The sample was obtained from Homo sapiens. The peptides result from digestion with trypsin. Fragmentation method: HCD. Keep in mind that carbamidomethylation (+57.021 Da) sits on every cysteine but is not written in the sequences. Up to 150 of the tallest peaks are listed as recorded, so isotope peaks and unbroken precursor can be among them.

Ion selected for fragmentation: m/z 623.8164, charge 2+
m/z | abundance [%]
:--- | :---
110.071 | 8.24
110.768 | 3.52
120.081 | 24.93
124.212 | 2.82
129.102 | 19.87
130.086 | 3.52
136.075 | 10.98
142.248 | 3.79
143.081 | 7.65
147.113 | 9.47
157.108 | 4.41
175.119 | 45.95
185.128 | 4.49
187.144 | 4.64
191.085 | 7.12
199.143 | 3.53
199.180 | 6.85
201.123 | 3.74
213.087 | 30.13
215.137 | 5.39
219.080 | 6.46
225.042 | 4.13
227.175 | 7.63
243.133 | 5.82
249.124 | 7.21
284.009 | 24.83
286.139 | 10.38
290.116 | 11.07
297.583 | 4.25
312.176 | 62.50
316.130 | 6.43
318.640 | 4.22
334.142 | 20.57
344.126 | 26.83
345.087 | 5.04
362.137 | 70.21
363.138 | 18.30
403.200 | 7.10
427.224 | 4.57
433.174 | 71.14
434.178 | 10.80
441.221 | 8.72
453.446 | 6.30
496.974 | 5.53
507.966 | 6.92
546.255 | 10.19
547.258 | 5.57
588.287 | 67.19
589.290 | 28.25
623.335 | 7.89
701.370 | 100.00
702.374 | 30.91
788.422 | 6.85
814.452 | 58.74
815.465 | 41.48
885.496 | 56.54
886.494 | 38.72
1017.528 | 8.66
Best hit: [+42.0106]-TSMALLFEHR
Conf.: 0.99
Modified residues: acetylation on the N-terminus | Share of listed intensity explained: 78% | Cleavages seen: 7 of 9 | Source protein: Lactosylceramide alpha-2,3-sialyltransferase (ST3GAL5, Q9UNP4) | Protein's organism: Homo sapiens | Neutral mass: 1245.618 Da | Stretches of unproven order: T1-M3
Fragment assignments: 110.071: imm H; 120.081: imm F; 157.108: y1-H2O; 175.119: y1; 185.128: int. AL; 191.085: int. SM-CO; 199.180: int. LL-CO; 213.087: b2-H2O; 219.080: int. SM; 227.175: int. LL; 290.116: int. SMA; 312.176: y2; 334.142: a3; 344.126: b3-H2O; 362.137: b3; 363.138: b3 isotope; 403.200: int. SMAL; 433.174: b4; 434.178: b4 isotope; 441.221: y3; 546.255: b5; 547.258: b5 isotope; 588.287: y4; 589.290: y4 isotope; 701.370: y5; 702.374: y5 isotope; 814.452: y6; 885.496: y7; 886.494: y7 isotope